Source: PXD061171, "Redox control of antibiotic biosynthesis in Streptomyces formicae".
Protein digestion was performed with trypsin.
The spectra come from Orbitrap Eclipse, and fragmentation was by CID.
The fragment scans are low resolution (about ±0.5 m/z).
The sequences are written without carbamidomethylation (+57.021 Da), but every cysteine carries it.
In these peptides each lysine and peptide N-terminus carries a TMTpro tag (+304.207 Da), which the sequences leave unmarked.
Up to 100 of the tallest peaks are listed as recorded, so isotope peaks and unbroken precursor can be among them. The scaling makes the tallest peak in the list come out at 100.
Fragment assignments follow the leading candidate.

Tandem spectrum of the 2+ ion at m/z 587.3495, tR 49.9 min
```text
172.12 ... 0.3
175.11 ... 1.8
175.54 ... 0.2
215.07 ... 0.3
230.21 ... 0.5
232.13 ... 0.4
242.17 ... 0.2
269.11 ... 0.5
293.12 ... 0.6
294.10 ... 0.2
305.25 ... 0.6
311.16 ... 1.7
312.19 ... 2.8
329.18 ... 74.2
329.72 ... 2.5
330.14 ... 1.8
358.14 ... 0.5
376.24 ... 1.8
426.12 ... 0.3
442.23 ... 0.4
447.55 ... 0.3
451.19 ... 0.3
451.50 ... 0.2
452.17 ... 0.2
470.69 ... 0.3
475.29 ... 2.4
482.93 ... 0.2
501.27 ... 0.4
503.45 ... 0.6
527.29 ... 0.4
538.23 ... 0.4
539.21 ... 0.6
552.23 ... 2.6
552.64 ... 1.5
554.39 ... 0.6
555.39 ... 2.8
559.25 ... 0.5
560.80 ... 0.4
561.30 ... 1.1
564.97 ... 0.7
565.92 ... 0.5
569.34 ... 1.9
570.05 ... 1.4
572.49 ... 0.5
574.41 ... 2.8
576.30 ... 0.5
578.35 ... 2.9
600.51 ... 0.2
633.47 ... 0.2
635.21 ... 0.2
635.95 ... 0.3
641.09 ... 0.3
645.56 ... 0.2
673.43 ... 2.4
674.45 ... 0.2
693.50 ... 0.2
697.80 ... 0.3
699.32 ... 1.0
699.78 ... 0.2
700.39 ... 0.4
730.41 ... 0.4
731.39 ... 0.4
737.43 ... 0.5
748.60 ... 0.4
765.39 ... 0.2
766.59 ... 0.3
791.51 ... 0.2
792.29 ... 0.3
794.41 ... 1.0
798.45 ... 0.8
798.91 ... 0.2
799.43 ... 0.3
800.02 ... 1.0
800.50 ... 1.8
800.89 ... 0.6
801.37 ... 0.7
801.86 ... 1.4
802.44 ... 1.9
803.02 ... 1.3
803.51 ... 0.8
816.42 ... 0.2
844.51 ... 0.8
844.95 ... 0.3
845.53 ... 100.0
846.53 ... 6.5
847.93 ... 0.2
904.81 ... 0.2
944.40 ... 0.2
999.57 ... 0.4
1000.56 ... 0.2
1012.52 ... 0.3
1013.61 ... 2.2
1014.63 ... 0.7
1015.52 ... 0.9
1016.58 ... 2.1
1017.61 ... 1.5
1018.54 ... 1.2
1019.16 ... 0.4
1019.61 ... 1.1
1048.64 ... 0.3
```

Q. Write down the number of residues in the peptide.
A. Peptide length = 9 residues.

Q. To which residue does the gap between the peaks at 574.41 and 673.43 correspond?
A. Delta = 99.02; match: valine (V) (residue mass 99.07).

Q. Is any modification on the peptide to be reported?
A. No modifications to list.

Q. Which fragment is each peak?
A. 329.18: y3 | 475.29: b2 | 574.41: b3 | 673.43: b4 | 845.53: b6 | 312.19: y3-NH3 | 578.35: prec-H2O(2+) | 674.45: b4 M+1 | 846.53: b6 M+1

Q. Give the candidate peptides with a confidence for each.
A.
1. AVVVGDPGR (confidence 99%)

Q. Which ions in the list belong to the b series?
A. b2, b3, b4 and b6.

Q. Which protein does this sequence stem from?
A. Uridine phosphorylase (KY5_1474, A0A291Q4F9), residues 22 to 30.